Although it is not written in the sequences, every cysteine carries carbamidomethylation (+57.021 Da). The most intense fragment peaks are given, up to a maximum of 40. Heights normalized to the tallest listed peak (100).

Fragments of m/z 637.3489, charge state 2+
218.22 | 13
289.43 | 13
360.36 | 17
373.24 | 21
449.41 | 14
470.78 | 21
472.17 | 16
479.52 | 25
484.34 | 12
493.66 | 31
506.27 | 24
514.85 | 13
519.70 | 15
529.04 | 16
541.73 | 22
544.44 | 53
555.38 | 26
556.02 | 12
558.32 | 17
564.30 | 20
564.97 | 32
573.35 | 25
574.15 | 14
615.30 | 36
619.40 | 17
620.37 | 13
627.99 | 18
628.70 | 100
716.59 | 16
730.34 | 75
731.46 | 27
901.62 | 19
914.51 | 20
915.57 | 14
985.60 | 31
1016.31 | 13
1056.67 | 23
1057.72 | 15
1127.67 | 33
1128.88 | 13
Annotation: y(2) 218.22, y(4) 360.36, y(6) 544.44, y(8) 716.59, y(10) 901.62, b(3) 373.24, b(5) 558.32, b(6) 615.30, b(7) 730.34, b(9) 914.51, b(10) 985.60, b(10)++ 493.66, b(11) 1056.67, b(11)++ 529.04, b(12) 1127.67, prec-H2O++ 628.70, b(7) isotope 731.46, b(9) isotope 915.57, b(11) isotope 1057.72
Peptide call: TRDGKGDALAAAK (prob. 99%)
Molecular formula: C52H92N18O19
Monoisotopic mass: 1272.6786 Da
Cleavages seen: 8 of 12
Taxon: Rhizobium leguminosarum
Neutral mass: 1272.683 Da

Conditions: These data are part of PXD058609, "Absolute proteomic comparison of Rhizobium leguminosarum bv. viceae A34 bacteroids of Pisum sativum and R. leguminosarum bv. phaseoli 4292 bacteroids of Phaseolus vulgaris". Bacteroid proteomes of near isogenic Rhizobium leguminosarum strains were compared between pea nodules (bv. viciae A34) and common bean nodules (bv. phaseoli 4292). Absolute protein abundance was measured with a Hi3 spike-in standard, using three biological replicates each run three times. Sample details: material: root nodule bacteroids. Digestion enzyme: trypsin. Note that the data were acquired on LTQ Orbitrap with CID fragmentation. Fragment m/z values are accurate only to about 0.5.